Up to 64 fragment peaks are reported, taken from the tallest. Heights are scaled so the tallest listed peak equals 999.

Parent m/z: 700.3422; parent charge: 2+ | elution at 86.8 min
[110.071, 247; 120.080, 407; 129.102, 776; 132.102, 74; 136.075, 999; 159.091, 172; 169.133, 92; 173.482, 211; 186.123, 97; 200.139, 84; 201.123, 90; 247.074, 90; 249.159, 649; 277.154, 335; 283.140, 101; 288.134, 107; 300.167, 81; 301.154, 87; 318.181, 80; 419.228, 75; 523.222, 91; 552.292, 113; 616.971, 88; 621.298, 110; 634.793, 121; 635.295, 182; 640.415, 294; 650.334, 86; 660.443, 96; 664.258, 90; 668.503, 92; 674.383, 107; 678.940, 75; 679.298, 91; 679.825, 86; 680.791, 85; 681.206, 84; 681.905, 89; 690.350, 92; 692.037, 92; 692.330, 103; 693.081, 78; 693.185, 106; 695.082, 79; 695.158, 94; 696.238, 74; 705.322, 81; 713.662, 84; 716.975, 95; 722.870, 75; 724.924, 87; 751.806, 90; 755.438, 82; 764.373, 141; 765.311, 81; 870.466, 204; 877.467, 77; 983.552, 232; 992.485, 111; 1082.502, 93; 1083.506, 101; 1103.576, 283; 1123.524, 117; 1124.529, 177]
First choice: YLMDINGKM[Oxidation]WL (0.99)
PTMs: oxidation on M9 | Molecular formula: C64H98N14O17S2 | Calculated mass: 1398.6676 Da | Precursor error: +1.6 ppm | Bond coverage: 7 of 10 | From protein: E3 ubiquitin-protein ligase RNF213 (RNF213, Q63HN8) | Taxon: Homo sapiens | Measured neutral mass: 1398.670 Da
Peaks accounted for: 132.102 is y1, 318.181 is y2, 650.334 is y5, 764.373 is y6, 877.467 is y7, 992.485 is y8, 1123.524 is y9, 277.154 is b2, 523.222 is b4, 1082.502 is b9, 634.793 is b10^2, 249.159 is a2, 300.167 is int NGK, 136.075 is Y immonium, 159.091 is W immonium, 635.295 is b10^2 isotope, 1083.506 is b9 isotope

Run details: Source organism: Homo sapiens. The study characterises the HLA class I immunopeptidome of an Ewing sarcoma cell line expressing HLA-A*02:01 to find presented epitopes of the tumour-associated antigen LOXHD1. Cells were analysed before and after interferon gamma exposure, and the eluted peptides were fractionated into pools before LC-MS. Recorded for this sample: run type: fraction series; strain: SK-N-MC expressing HLA-A*02:01; material: cells; health: Ewing sarcoma; treatment: interferon gamma; dose: 100 IU/mL; time: 24 h; extract: HLA class I peptides (bb7.2 immunoprecipitation); fraction: 9. Digestion protocol: none (no protease). Instrument: Orbitrap Fusion; fragmentation: HCD.